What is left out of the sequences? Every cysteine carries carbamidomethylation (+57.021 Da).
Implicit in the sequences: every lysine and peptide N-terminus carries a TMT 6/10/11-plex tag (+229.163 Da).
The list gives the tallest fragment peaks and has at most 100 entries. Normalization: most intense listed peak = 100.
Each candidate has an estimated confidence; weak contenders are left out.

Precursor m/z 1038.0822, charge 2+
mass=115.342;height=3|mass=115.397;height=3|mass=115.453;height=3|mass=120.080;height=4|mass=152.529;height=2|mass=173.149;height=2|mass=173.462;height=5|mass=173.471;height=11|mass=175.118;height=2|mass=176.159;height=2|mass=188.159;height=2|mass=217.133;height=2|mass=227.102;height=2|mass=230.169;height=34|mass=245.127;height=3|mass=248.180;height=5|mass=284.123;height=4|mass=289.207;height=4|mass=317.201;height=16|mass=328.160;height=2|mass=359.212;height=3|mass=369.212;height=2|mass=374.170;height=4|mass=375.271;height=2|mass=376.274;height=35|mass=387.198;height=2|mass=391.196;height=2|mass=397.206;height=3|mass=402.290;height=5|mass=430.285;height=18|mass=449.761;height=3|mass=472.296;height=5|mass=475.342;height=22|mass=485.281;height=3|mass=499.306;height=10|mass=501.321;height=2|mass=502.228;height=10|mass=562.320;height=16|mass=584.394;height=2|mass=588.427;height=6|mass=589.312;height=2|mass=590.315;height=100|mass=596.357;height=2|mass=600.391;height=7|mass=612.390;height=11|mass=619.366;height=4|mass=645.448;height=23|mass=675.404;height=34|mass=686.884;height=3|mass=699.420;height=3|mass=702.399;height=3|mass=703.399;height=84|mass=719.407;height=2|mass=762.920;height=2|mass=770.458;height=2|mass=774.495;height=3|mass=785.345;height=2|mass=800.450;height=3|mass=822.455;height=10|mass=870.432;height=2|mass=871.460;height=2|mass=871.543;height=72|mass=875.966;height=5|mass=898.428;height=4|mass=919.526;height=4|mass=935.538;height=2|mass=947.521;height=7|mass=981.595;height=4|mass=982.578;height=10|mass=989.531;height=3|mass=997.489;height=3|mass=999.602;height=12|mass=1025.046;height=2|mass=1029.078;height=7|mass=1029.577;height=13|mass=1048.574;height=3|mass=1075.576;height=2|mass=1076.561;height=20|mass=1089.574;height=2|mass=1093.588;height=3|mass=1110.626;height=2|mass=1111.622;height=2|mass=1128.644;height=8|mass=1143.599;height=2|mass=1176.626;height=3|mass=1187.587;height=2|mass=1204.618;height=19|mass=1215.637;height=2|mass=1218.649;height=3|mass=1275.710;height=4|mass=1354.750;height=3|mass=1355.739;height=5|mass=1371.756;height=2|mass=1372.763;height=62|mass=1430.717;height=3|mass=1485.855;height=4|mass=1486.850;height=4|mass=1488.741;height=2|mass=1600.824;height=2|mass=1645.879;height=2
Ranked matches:
1) SLCIPFEQPEGIVK - 99%
Matched intensity: 80%; Backbone bonds with an ion: 13 of 13; Protein match: proline--tRNA ligase (CTHT_0036140, G0S7A3); Location: 509-522; Protein's organism: Chaetomium thermophilum; Precursor neutral mass: 2074.150 Da; Order not shown by the fragments: none
Annotated peaks:
120.08	imm(F)
217.13	internal PF-CO
227.10	internal PE
230.17	whole tag
245.13	internal PF
284.12	internal PEG
289.21	a1
317.20	b1
374.17	internal PFE
376.27	y1
397.21	internal PEGI
402.29	a2
430.29	b2
475.34	y2
502.23	internal PFEQ
562.32	a3
588.43	y3
590.32	b3
645.45	y4
675.40	a4
686.88	y10^2
703.40	b4
774.50	y5
800.45	b5
871.54	y6
919.53	a6
947.52	b6
981.60	y7-H2O
982.58	y7-NH3
999.60	y7
1029.08	precursor-H2O^2
1029.58	precursor-NH3^2
1076.56	b7
1110.63	y8-H2O
1111.62	y8-NH3
1128.64	y8
1176.63	a8
1187.59	b8-NH3
1204.62	b8
1275.71	y9
1354.75	y10-H2O
1355.74	y10-NH3
1372.76	y10
1430.72	b10
1485.86	y11
1486.85	y11 M+1
1600.82	b12
1645.88	y12

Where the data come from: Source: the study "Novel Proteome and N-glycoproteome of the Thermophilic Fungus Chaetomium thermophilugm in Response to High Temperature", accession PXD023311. Organism of origin: Thermochaetoides thermophila. Sample details: strain: CGMCC 3.17990; material: mycelium; medium: CCM medium; time: 3 days growth; temperature: 30, 50 and 55 °C mixed in one TMT set; fraction: 7. Enzymatic digestion was performed using trypsin. Instrument: Q Exactive Plus; fragmentation: HCD.